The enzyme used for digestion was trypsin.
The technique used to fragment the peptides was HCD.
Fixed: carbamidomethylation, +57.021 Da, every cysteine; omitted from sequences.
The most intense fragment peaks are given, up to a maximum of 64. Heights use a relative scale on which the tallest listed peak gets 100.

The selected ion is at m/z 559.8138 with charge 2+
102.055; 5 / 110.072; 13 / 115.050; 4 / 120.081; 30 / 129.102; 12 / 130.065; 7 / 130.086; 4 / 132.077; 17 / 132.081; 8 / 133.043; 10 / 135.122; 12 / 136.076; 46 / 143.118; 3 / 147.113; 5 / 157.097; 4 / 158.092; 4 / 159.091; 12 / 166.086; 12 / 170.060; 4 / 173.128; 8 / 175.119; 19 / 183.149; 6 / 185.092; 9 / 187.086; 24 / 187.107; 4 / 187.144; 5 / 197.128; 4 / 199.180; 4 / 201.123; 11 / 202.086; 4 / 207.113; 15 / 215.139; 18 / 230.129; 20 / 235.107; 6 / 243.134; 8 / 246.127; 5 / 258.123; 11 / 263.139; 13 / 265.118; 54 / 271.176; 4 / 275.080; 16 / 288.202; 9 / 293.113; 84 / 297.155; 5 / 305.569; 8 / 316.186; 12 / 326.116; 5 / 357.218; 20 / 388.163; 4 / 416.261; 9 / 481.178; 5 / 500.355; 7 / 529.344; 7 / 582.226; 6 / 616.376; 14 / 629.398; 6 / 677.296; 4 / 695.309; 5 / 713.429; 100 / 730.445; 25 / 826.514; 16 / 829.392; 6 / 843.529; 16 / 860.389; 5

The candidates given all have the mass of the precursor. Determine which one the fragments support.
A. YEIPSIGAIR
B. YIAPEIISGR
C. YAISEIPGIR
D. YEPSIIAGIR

The peptide is YEIPSIGAIR (A). The b and y ion matches total 9 for A, 1 for B, 3 for C and 6 for D.

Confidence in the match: very strong, 99%
Fragment assignments:
  102.055 imm. E
  136.076 imm. Y
  157.097 internal PS-CO
  158.092 y(1)-NH3
  173.128 internal SI-CO
  175.119 y(1)
  185.092 internal PS
  201.123 internal SI
  215.139 internal EI-CO
  243.134 internal EI
  265.118 a(2)
  271.176 y(2)-NH3
  288.202 y(2)
  293.113 b(2)
  357.218 y(7)++
  416.261 y(4)
  529.344 y(5)
  616.376 y(6)
  713.429 y(7)
  826.514 y(8)